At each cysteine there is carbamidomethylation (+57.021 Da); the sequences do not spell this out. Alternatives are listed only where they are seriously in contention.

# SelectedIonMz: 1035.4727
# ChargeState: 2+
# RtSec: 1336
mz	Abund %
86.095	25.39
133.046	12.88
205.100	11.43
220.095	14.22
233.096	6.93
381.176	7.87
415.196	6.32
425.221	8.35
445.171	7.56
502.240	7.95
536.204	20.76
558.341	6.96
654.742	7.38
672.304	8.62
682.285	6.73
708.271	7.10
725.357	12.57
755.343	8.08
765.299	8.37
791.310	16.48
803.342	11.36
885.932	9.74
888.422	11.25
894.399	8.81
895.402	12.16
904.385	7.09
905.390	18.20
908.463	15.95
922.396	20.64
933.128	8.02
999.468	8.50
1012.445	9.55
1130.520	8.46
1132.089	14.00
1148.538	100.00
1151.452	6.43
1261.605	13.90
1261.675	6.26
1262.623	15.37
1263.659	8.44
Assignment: TMSSECLLPYYTAQSYR (prob. 90%)
Mods: only the fixed ones
Error: +3.6 ppm
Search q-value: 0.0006
Observed mass: 2068.931 Da
Peak identities: 86.10 imm L/I | 205.10 a2 | 233.10 b2 | 425.22 y3 | 536.20 b5 | 725.36 y6 | 791.31 b7-H2O | 888.42 y7 | 904.39 b8-H2O | 922.40 b8 | 1130.52 y9-H2O | 1148.54 y9 | 1261.61 y10

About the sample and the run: Sample species: Equus caballus. The sample: material: spermatozoa; method: reversed-phase UHPLC, positive ESI, Q-TOF, auto MS/MS, label-free. Enzymatic digestion was performed using trypsin. The method of fragmentation was CID.